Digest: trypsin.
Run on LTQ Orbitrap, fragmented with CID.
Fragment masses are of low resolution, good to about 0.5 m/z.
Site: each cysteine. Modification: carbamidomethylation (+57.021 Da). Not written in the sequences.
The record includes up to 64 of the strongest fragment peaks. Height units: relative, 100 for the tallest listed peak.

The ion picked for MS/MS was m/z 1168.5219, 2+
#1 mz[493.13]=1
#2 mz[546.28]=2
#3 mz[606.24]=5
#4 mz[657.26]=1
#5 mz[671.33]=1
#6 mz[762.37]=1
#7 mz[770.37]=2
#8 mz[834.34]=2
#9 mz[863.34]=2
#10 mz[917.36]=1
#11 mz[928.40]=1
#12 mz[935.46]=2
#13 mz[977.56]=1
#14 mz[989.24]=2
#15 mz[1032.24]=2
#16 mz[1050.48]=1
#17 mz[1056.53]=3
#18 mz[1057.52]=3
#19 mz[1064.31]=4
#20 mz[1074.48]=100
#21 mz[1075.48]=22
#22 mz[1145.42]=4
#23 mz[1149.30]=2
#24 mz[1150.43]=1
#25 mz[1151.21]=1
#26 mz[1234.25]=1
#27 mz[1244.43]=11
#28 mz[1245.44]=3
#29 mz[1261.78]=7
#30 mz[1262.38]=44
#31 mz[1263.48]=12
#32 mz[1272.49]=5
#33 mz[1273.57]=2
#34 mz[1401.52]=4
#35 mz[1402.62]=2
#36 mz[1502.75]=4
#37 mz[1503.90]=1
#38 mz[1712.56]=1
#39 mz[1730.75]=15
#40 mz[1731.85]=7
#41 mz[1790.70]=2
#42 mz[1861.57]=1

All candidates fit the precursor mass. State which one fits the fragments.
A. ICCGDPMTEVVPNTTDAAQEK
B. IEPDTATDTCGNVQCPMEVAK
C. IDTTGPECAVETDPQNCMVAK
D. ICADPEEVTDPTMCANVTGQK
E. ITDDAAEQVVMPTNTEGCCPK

A = ICCGDPMTEVVPNTTDAAQEK. The matched b and y ions number 17 for A, 2 for B, 0 for C, 1 for D and 0 for E.

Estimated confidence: 99%
Ion assignments:
- y5, 546.28
- b5, 606.24
- y7, 762.37
- b7, 834.34
- y8, 863.34
- b8, 935.46
- y19²⁺, 1032.24
- y10-H2O, 1056.53
- b9, 1064.31
- y10, 1074.48
- y10 M+1, 1075.48
- b10-H2O, 1145.42
- b11-H2O, 1244.43
- b11-H2O M+1, 1245.44
- b11, 1262.38
- b11 M+1, 1263.48
- y12, 1272.49
- y12 M+1, 1273.57
- y13, 1401.52
- y13 M+1, 1402.62
- y14, 1502.75
- y14 M+1, 1503.90
- y16, 1730.75
- y16 M+1, 1731.85
- b16, 1790.70